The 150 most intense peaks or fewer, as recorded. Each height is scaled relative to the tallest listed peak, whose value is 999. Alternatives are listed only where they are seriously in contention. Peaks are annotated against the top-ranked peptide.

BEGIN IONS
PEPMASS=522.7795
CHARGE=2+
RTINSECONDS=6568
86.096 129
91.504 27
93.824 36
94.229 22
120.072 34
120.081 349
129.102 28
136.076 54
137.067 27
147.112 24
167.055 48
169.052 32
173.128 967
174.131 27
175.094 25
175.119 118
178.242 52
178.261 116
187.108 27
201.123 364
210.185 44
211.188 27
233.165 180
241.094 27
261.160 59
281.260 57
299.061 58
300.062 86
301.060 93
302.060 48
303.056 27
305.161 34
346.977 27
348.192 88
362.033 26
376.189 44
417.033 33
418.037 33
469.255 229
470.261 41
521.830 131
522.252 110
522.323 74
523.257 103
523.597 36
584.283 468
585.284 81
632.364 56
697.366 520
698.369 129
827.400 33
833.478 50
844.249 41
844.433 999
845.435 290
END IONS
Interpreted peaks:
175.12 y_1 +R
469.26 y_3 +FF
584.28 y_4 +D
697.37 y_5 +L
844.43 y_6 +F
201.12 b_2 +SL
348.19 b_3 +F
305.16 y_2-NH3
827.40 y_6-NH3
173.13 a_2
233.17 int(LF-CO)
261.16 int(LF)
376.19 int(FLD)
523.26 int(FLDF)
86.10 immonium L/I
120.08 immonium F
174.13 a_2 isotope
470.26 y_3 isotope
585.28 y_4 isotope
698.37 y_5 isotope
845.44 y_6 isotope
Matches:
- SLFLDFFR: 99%
Modifications: none | Chemical formula: C52H73N11O12 | Monoisotopic mass: 1043.5440 Da | Precursor mass error: +0.4 ppm | Matched intensity: 76% | Backbone bonds with an ion: 5 of 7 | Precursor neutral mass: 1043.544 Da | Order taken from the database: S1-L2

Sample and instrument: The digestion used trypsin. The spectra were recorded with HCD fragmentation.